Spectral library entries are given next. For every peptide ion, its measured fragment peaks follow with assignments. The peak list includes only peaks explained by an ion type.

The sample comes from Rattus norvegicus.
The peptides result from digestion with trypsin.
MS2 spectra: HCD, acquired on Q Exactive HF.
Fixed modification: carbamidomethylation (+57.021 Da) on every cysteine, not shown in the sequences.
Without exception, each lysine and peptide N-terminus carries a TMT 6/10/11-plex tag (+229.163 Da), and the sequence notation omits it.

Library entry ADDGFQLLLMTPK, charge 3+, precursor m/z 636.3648
101.072	296	Q immonium
120.081	999	F immonium
230.171	327	whole tag
376.276	344	y1
473.329	974	y2
574.378	227	y3
588.280	279	b4
705.420	284	y4
735.354	188	b5
818.501	151	y5
863.412	626	b6
976.495	360	b7
1089.577	128	b8
Confidence in the match: 99%

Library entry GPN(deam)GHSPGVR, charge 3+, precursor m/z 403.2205
110.072	999	H immonium
175.120	298	y1
230.171	182	whole tag
287.192	311	b1
347.181	137	b5++
397.214	174	p-H2O+++
428.264	552	y4
499.272	173	b3
515.292	362	y5
528.298	123	a4
556.293	480	b4
Confidence in the match: 95%

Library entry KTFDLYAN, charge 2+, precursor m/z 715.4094
133.061	135	y1
136.076	148	Y immonium
187.072	69	y2-NH3
204.099	108	y2
207.113	34	int. YA-CO
230.171	284	whole tag
235.108	52	int. YA
475.790	999	b4++
532.332	514	b5++
587.428	38	b1
613.864	585	b6++
649.383	355	b7++
706.405	63	p-H2O++
706.896	430	p-NH3++
950.575	160	b4
1063.665	111	b5
1226.711	44	b6
Confidence in the match: 98%

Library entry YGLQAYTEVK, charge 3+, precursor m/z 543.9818
101.072	133	Q immonium
136.076	999	Y immonium
230.171	892	whole tag
376.276	735	y1
450.256	120	b2
475.349	272	y2
563.338	260	b3
604.389	252	y3
691.398	464	b4
705.437	297	y4
762.437	353	b5
Confidence in the match: 99%